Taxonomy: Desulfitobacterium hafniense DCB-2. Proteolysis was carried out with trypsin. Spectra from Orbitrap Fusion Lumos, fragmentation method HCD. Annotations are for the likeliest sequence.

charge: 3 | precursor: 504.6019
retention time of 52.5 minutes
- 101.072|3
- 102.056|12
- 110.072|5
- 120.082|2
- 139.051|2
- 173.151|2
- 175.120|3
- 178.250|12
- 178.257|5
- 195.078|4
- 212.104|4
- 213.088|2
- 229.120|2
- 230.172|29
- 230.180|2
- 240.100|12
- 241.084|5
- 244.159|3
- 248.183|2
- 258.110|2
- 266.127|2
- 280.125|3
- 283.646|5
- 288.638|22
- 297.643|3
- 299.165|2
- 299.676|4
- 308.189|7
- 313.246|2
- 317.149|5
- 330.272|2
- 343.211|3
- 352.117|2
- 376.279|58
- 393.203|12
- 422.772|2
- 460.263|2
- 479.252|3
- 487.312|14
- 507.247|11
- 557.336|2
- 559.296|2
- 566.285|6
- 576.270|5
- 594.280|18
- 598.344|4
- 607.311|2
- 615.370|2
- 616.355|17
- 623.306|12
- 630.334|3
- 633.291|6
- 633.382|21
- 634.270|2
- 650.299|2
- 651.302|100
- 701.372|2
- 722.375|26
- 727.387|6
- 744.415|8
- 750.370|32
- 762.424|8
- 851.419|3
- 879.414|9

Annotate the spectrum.
101.072 = Imm-Q, 102.056 = Imm-E, 229.120 = int(VE), 230.172 = tag ion, 240.100 = int(EQ-H2O), 244.159 = y2-H2O++, 258.110 = int(EQ), 308.189 = y3-H2O++, 376.279 = y1, 393.203 = b1, 479.252 = a2, 487.312 = y2-H2O, 507.247 = b2, 566.285 = a3, 576.270 = b3-H2O, 594.280 = b3, 615.370 = y3-H2O, 616.355 = y3-NH3, 623.306 = a4, 633.291 = b4-H2O, 633.382 = y3, 634.270 = b4-NH3, 651.302 = b4, 722.375 = a5, 744.415 = y4-H2O, 750.370 = b5, 762.424 = y4, 851.419 = a6, 879.414 = b6

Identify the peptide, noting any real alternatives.
1. (+229.16)-M(+31.99)NSGVEQEK(+229.16) (very likely)

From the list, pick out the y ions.
y1, y3 and y4.

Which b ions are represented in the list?
b1, b2, b3, b4, b5 and b6.